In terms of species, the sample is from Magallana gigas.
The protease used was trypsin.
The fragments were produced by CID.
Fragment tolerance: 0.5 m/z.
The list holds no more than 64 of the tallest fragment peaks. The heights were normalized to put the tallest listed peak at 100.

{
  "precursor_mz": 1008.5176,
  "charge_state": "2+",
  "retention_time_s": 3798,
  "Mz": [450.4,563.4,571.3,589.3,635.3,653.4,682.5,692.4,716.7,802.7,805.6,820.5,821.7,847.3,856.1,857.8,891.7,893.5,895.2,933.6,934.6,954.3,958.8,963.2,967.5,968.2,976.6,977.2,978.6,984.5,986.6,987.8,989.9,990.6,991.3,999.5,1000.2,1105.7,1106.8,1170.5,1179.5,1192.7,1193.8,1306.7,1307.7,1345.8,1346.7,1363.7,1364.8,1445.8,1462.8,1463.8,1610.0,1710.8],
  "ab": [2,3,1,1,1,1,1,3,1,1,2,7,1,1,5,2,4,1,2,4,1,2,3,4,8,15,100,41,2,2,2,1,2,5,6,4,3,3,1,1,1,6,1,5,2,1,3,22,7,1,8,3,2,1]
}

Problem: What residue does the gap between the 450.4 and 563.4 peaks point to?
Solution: Here the gap is 113.0, a match for leucine or isoleucine (L/I) with its residue mass of 113.1.

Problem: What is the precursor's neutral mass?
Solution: 2015.021 Da, calculated as (m/z − 1.00728) × 2.

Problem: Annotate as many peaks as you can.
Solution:
450.4: y3 +FKR
563.4: y4 +L
820.5: y6 +QE
933.6: y7 +I
1105.7: y9 +TA
1192.7: y10 +S
1363.7: y12 +GN
1462.8: y13 +V
1610.0: y14 +F
856.1: y15++ +T
891.7: y16++ +A
653.4: b6
986.6: y8-H2O
1345.8: y12-H2O
1346.7: y12-NH3
635.3: b6-H2O
999.5: prec-H2O++
821.7: y6 M+1
934.6: y7 M+1
1106.8: y9 M+1
1193.8: y10 M+1
1364.8: y12 M+1
1463.8: y13 M+1

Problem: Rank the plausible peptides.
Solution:
* M(ox)SATFVGNSTAIQELFKR | confident, 99%

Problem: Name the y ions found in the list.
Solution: y3, y4, y6, y7, y9, y10, y12, y13, y14, y15 and y16.

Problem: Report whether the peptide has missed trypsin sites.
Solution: Uncut after K17; total 1.

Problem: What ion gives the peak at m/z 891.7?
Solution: The identity of the m/z 891.7 peak is y16++: the last 16 residues (ATFVGNSTAIQELFKR), charge 2+.

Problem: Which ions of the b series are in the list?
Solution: b6.